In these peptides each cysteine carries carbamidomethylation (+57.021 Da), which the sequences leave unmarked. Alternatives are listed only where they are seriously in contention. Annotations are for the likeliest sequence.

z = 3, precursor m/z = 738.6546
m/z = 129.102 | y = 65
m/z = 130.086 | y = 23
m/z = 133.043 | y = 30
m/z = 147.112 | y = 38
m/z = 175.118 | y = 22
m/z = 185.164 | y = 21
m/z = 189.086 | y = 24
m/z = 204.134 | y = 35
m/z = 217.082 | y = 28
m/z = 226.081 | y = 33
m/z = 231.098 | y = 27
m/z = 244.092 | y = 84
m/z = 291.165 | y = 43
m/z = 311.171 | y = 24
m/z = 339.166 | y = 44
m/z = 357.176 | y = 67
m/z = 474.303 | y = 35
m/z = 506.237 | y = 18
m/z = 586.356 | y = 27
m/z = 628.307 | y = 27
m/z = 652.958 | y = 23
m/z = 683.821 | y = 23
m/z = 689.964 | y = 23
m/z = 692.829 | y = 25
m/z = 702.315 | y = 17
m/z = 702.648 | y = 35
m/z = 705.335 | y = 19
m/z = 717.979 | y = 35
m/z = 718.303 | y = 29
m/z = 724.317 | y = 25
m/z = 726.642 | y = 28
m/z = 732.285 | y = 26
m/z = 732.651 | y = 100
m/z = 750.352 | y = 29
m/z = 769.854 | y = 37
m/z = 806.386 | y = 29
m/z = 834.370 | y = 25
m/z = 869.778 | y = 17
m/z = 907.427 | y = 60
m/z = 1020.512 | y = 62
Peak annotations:
- 147.112: y1 +K
- 204.134: y2 +G
- 291.165: y3 +S
- 586.356: y6 +PVV
- 834.370: y15(2+)
- 129.102: y1-H2O
- 130.086: y1-NH3
- 231.098: a2
- 732.651: prec-H2O(3+)
- 133.043: imm. C(cam)
Interpretation: EECKEPCTVSCPIPVVSGK with a calcium ion in place of two protons (+37.947 Da); the site is not settled
Probability: 0.40
Runners-up: another sequence or form - 0.60
Neutral mass: 2212.942 Da

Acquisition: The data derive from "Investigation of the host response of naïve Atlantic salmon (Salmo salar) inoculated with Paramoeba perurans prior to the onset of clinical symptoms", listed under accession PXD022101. The sample was prepared from Salmo salar. Conditions of this sample: material: blood serum. The enzyme used for digestion was trypsin. The instrument in this experiment was Q Exactive; ions were fragmented by HCD.